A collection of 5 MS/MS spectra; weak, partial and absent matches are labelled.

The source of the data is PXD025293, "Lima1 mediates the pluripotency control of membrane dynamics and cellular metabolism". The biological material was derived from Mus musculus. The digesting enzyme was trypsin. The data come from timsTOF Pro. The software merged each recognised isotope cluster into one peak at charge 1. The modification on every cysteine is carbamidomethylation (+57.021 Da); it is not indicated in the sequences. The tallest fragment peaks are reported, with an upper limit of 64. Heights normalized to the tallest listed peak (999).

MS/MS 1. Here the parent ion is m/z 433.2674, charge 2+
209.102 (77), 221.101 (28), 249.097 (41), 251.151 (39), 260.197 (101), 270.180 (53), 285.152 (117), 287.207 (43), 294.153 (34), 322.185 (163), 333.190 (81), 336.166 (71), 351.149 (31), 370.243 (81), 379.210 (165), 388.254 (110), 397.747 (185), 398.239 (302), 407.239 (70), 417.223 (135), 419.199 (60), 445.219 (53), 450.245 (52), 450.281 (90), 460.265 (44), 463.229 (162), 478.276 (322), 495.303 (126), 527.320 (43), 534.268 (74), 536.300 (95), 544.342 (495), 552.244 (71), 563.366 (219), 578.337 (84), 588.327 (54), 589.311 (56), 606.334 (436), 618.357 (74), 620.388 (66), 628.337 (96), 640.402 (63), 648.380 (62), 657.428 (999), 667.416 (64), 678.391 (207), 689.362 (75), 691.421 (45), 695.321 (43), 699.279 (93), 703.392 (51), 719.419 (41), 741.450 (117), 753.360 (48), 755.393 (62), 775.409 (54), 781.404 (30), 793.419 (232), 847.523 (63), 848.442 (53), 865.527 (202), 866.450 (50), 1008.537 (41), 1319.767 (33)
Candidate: AHLGVQIK - 0.99
Annotated peaks: 209.102 b2 | 251.151 int(HL) | 260.197 y2 | 270.180 int(LGV) | 322.185 b3 | 370.243 y3-H2O | 379.210 b4 | 388.254 y3 | 397.747 y7++ | 398.239 int(LGVQ) | 407.239 int(HLGV) | 450.281 a5 | 460.265 b5-H2O | 478.276 b5 | 527.320 y5-NH3 | 544.342 y5 | 578.337 a6 | 588.327 b6-H2O | 589.311 b6-NH3 | 606.334 b6 | 640.402 y6-NH3 | 657.428 y6 | 691.421 a7 | 719.419 b7 | 865.527 prec

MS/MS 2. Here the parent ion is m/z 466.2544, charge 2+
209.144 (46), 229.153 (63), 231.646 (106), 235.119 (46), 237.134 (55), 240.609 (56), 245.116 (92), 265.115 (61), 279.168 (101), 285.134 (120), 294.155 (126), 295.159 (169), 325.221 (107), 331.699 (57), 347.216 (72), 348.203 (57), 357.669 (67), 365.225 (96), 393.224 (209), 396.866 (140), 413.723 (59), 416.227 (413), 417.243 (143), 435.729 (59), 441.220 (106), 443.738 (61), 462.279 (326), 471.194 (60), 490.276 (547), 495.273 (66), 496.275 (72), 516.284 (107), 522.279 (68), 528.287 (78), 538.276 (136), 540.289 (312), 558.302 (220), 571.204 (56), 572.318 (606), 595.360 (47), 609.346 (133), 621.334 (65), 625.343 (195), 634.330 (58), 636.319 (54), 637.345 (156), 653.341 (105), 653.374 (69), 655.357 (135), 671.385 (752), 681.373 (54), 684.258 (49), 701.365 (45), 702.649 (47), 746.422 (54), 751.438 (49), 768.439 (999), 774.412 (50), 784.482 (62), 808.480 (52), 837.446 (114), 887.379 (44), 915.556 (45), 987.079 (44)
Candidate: YPVGVHFL - 0.98
Annotated peaks: 279.168 y2 | 294.155 int(GVH) | 393.224 int(VGVH) | 416.227 y3 | 441.220 int(GVHF) | 490.276 int(PVGVH) | 516.284 b5 | 572.318 y5 | 625.343 a6 | 637.345 int(PVGVHF) | 653.341 b6 | 671.385 y6 | 768.439 y7

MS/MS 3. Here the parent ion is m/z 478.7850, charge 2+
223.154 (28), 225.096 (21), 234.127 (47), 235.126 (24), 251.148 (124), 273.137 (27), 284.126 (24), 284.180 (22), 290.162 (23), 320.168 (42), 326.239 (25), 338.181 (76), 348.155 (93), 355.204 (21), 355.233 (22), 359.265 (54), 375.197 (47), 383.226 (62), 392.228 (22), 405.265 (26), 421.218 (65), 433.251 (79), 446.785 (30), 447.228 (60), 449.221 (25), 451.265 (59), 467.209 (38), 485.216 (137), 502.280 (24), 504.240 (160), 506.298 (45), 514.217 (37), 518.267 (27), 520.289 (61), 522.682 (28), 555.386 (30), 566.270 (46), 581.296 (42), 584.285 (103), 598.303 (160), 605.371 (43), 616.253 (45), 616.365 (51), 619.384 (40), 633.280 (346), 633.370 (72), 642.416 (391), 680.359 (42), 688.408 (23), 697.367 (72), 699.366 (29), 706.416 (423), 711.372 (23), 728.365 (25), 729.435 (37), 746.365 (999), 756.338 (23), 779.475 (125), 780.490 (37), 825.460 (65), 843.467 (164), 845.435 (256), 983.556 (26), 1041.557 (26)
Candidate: LHSIM(ox)VLK - 0.99
Annotated peaks: 223.154 a2 | 251.148 b2 | 320.168 b3-H2O | 338.181 b3 | 348.155 int(SIM(ox)) | 359.265 y3 | 433.251 b4-H2O | 446.785 prec-CH4SO++ | 447.228 int(SIM(ox)V) | 451.265 b4 | 485.216 int(HSIM(ox)) | 506.298 y4 | 555.386 y5-CH4SO | 598.303 b5 | 619.384 y5 | 633.370 b6-CH4SO | 642.416 y6-CH4SO | 688.408 y6-H2O | 697.367 b6 | 706.416 y6 | 779.475 y7-CH4SO | 825.460 y7-H2O | 843.467 y7

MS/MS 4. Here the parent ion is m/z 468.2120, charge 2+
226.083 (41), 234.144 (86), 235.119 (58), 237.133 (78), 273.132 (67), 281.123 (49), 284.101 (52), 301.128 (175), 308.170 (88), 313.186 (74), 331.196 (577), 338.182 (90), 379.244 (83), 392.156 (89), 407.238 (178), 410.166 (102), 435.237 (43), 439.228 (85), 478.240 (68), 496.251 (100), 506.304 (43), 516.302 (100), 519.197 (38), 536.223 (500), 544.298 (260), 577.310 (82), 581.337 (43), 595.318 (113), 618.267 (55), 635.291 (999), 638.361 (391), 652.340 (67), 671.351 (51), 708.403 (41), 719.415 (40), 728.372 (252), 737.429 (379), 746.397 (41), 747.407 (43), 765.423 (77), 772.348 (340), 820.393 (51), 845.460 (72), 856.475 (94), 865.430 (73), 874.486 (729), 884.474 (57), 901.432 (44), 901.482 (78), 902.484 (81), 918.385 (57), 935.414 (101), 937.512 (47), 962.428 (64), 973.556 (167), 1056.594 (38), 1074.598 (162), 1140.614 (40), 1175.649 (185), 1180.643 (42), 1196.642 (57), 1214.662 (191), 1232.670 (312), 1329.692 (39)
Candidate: YHVCSNR - 0.90
Annotated peaks: 273.132 a2 | 301.128 b2 | 519.197 y4-NH3 | 536.223 y4 | 618.267 y5-NH3 | 635.291 y5 | 772.348 y6 | 935.414 prec

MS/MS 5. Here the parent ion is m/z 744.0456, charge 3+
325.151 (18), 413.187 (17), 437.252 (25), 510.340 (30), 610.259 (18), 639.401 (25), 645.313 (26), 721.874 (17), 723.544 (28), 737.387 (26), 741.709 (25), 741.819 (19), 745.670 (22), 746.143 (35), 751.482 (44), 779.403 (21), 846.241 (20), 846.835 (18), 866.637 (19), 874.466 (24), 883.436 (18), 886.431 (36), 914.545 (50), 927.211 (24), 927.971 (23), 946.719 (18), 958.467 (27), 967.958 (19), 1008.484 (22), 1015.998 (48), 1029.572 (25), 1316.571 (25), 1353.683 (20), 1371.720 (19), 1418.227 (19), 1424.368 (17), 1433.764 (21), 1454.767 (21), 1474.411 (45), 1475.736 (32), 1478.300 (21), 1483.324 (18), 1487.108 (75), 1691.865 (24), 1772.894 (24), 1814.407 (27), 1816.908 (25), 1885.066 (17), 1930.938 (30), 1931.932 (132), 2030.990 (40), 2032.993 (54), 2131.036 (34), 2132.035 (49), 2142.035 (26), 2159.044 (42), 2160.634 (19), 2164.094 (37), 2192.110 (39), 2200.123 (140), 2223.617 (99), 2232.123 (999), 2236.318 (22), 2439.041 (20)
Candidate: VTVNTNM(ox)T(-h2o)DLNDYLQHILK - 0.25; VTVNT(-h2o)NM(ox)TDLNDYLQHILK - 0.10; VT(-h2o)VNTNM(ox)TDLNDYLQHILK - 0.05; other - 0.60
The peaks do not settle the modification site.
Annotated peaks, assuming the first: 510.340 y4 | 751.482 y6 | 914.545 y7 | 1029.572 y8 | 1316.571 b12 | 1371.720 y11 | 1454.767 y12 | 1816.908 y15 | 1930.938 y16 | 2131.036 y18 | 2132.035 y18 isotope